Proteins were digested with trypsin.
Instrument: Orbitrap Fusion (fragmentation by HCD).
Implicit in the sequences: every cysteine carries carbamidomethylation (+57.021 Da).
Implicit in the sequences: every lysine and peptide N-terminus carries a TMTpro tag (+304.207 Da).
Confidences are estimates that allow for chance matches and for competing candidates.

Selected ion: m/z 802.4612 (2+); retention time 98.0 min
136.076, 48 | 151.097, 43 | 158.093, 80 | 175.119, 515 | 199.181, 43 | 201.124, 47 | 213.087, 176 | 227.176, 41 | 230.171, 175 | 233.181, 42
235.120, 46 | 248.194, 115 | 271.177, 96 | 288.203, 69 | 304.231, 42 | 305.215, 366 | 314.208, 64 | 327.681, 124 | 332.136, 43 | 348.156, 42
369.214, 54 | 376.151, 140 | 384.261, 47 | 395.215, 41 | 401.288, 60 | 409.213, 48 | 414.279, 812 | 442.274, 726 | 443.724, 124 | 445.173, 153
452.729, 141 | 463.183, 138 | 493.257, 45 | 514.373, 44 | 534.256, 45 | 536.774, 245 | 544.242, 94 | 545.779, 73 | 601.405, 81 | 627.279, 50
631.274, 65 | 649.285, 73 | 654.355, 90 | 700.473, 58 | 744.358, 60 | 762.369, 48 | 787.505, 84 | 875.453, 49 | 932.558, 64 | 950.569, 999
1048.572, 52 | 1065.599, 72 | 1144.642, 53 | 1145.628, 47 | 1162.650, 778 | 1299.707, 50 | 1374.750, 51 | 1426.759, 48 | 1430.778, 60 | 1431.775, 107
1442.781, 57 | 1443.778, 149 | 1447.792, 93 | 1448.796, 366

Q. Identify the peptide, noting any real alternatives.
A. HPDYSVSLLLR - 0.99

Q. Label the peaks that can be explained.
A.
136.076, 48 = imm(Y) | 151.097, 43 = ? | 158.093, 80 = y1-NH3 | 175.119, 515 = y1 | 199.181, 43 = int(LL-CO) | 201.124, 47 = int(SL) | 213.087, 176 = int(PD) | 227.176, 41 = int(LL) | 230.171, 175 = ? | 233.181, 42 = ?
235.120, 46 = ? | 248.194, 115 = ? | 271.177, 96 = y2-NH3 | 288.203, 69 = y2 | 304.231, 42 = ? | 305.215, 366 = tag ion | 314.208, 64 = int(SLL) | 327.681, 124 = ? | 332.136, 43 = ? | 348.156, 42 = ?
369.214, 54 = ? | 376.151, 140 = int(PDY) | 384.261, 47 = y3-NH3 | 395.215, 41 = ? | 401.288, 60 = y3 | 409.213, 48 = ? | 414.279, 812 = a1 | 442.274, 726 = b1 | 443.724, 124 = b5-H2O++ | 445.173, 153 = ?
452.729, 141 = b5++ | 463.183, 138 = int(PDYS) | 493.257, 45 = b6-H2O++ | 514.373, 44 = y4 | 534.256, 45 = ? | 536.774, 245 = b7-H2O++ | 544.242, 94 = ? | 545.779, 73 = b7++ | 601.405, 81 = y5 | 627.279, 50 = ?
631.274, 65 = ? | 649.285, 73 = int(PDYSVS) | 654.355, 90 = b3 | 700.473, 58 = y6 | 744.358, 60 = ? | 762.369, 48 = ? | 787.505, 84 = y7 | 875.453, 49 = ? | 932.558, 64 = y8-H2O | 950.569, 999 = y8
1048.572, 52 = y9-NH3 | 1065.599, 72 = y9 | 1144.642, 53 = y10-H2O | 1145.628, 47 = y10-NH3 | 1162.650, 778 = y10 | 1299.707, 50 = ? | 1374.750, 51 = ? | 1426.759, 48 = ? | 1430.778, 60 = ? | 1431.775, 107 = ?
1442.781, 57 = ? | 1443.778, 149 = ? | 1447.792, 93 = ? | 1448.796, 366 = ?